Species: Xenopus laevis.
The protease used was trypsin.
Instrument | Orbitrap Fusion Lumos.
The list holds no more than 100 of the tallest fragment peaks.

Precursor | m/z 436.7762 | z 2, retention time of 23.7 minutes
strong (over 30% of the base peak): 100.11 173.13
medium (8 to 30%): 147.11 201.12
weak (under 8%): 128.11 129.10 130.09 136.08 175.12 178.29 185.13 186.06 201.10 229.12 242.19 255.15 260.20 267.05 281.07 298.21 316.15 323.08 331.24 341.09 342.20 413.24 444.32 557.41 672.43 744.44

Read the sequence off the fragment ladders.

Neutral precursor mass: 871.538 Da, from m/z 436.7762 at charge 2+.

Reading from the C-terminal end, the y series starts at water plus a proton (19.018):
y1 147.11: +128.09 = K
y2 260.20: +113.09 = L/I
y3 331.24: +71.04 = A
y4 444.32: +113.08 = L/I
y5 557.41: +113.09 = L/I
y6 672.43: +115.02 = D
From the last y ion to the intact peptide (MH+): 200.12 = a gap that fits L/I + S, or T + V (order open)

Take a proton (1.007) as the start and read the b series from the N-terminus:
b2 201.12: +200.11 = a gap that fits L/I + S, or T + V (order open)
b3 316.15: +115.03 = D

These singly charged ions give only part of the sequence: <gap 200.11>DLLALK. L is written for L/I.

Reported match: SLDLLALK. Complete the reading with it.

200.11: SL, 200.116 by calculation
The whole peptide comes to 871.538 Da, against 871.538 measured.

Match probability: 99%
Interpreted peaks:
129.10,y1-H2O
130.09,y1-NH3
147.11,y1
173.13,a2
185.13,int. LA
201.12,b2
229.12,int. LD
242.19,y2-H2O
260.20,y2
298.21,int. LLA
316.15,b3
331.24,y3
342.20,int. LDL
413.24,int. DLLA
444.32,y4
557.41,y5
672.43,y6